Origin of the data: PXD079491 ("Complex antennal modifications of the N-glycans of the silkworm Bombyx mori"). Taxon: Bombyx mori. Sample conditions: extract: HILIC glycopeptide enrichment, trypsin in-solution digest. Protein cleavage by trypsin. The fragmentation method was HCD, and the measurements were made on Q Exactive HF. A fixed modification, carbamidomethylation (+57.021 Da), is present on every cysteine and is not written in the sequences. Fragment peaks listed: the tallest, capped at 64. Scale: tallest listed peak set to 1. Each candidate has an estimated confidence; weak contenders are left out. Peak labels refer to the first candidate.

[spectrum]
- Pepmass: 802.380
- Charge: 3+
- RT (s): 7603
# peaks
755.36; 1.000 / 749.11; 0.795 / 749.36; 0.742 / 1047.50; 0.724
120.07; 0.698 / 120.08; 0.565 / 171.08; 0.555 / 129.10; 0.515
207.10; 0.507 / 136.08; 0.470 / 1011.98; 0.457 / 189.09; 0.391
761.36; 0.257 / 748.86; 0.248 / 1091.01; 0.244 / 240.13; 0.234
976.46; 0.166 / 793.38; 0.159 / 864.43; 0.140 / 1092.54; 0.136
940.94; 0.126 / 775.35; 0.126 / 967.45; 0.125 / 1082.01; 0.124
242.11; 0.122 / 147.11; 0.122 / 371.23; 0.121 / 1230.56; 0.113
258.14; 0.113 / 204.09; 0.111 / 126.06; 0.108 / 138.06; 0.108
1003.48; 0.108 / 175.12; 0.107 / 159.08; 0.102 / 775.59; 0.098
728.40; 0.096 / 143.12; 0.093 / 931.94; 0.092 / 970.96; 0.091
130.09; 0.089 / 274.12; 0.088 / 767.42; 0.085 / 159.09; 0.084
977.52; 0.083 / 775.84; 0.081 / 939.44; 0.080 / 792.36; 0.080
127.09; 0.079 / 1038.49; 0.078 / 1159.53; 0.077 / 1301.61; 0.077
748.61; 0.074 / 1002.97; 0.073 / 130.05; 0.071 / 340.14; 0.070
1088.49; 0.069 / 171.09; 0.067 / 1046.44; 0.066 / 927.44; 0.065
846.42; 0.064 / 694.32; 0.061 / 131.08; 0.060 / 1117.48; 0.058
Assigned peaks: {"120.07": "y1 +T", "207.10": "y2 +S", "258.14": "b2 +EK", "371.23": "b3 +L", "694.32": "b5 +CY", "864.43": "b7 +VA", "1092.54": "b9 +LD", "748.86": "b12++ +FEQ", "189.09": "y2-H2O", "240.13": "b2-H2O", "846.42": "b7-H2O", "120.08": "imm(F)", "136.08": "imm(Y)"}
First choice: EKLCYVALDFEQEMQTAAAST (secure)
Mods: only the fixed ones | Theoretical neutral mass: 2404.0927 Da | Backbone bonds with an ion: 8 of 20 | From protein: Actin, muscle-type A2 (P07837) | Location: 215-235 | Specificity: one end was not made by the enzyme | Order not fixed by the main ion series: E1-K2, C4-Y5, V6-A7, L8-D9, F10-Q12, E13-A19